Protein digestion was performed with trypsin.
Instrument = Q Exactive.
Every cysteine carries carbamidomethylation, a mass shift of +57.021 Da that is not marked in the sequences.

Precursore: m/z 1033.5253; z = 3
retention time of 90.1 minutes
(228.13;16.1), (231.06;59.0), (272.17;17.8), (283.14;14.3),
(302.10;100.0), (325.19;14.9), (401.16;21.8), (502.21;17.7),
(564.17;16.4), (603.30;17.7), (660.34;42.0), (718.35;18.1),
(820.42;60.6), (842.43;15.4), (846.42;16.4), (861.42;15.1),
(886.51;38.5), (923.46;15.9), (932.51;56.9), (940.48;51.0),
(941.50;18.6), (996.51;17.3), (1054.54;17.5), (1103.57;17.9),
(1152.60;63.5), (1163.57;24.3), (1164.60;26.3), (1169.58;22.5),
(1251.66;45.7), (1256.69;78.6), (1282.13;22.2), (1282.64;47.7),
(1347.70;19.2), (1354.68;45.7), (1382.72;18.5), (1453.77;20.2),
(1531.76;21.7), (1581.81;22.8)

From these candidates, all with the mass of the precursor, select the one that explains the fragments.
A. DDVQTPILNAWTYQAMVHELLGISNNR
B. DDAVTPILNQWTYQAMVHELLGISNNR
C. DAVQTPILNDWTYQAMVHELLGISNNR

Candidate B. Matched ions (b and y): 12 for A, 14 for B and 10 for C.

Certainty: 90%
Fragment annotation: 228.13 = int LN, 231.06 = b_2, 302.10 = b_3, 401.16 = b_4, 502.21 = b_5, 660.34 = y_6, 886.51 = y_8, 923.46 = y_16^2, 1152.60 = y_10, 1163.57 = b_20^2, 1251.66 = y_11, 1354.68 = b_12, 1382.72 = y_12, 1453.77 = y_13, 1581.81 = y_14